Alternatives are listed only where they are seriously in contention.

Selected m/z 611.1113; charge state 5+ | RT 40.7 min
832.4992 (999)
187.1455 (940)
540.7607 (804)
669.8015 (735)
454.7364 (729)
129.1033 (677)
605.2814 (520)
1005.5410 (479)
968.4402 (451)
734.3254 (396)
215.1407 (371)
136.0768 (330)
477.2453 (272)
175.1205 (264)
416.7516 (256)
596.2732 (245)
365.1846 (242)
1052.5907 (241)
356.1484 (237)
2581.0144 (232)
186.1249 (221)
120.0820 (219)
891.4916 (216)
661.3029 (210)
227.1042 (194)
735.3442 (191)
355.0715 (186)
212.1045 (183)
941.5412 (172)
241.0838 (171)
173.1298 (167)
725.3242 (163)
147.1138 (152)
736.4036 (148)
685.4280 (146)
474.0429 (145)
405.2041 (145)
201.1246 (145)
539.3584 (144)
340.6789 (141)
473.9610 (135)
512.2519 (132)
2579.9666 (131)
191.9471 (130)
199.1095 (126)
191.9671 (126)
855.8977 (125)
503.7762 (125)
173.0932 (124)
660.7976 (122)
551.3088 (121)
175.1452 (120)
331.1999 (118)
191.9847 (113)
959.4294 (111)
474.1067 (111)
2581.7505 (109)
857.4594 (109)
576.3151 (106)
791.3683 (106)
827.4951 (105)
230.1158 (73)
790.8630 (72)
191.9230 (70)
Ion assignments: 175.1205 (y1 +R); 551.3088 (y4 +GYR); 340.6789 (y5(2+) +E); 405.2041 (y6(2+) +E); 454.7364 (y7(2+) +V); 512.2519 (y8(2+) +D); 540.7607 (y9(2+) +G); 605.2814 (y10(2+) +E); 669.8015 (y11(2+) +E); 734.3254 (y12(2+) +E); 790.8630 (y13(2+) +L); 968.4402 (y16(2+) +PEE); 685.4280 (b6); 736.4036 (b13(2+)); 857.4594 (b15(2+) +LE); 596.2732 (y10-H2O(2+)); 660.7976 (y11-H2O(2+)); 725.3242 (y12-H2O(2+)); 959.4294 (y16-H2O(2+)); 539.3584 (b5-H2O); 356.1484 (internal PEE); 136.0768 (imm(Y)); 791.3683 (y13(2+) 13C)
Sequences that fit: {"KLTLTQM(+15.99)VGKPEELEEEGDVEEGYRR": "99%"}
PTMs: oxidation on M7
Molecular formula: C129H211N35O48S
Calculated monoisotopic mass: 3050.4866 Da
Precursor error: +11.0 ppm
Matched intensity: 41%
Bonds covered: 13 of 25
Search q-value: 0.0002
Neutral mass: 3050.520 Da

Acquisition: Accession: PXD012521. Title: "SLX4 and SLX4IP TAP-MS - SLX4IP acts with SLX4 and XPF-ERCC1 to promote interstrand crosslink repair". Sample source (organism): Homo sapiens. Tandem affinity purification–mass spectrometry was used to identify interaction partners of SLX4IP and SLX4 in interstrand crosslink repair. HEK293T cells stably expressed SFB-tagged SLX4IP (C-terminal tag) or SLX4 (N- or C-terminal tag), either untreated or treated with mitomycin C; one purification per condition. Sample conditions: strain: HEK293T; material: cells; treatment: untreated; extract: tandem affinity purification (streptavidin and S-protein beads). Proteins were proteolysed with trypsin. Fragmentation: HCD; instrument: Q Exactive.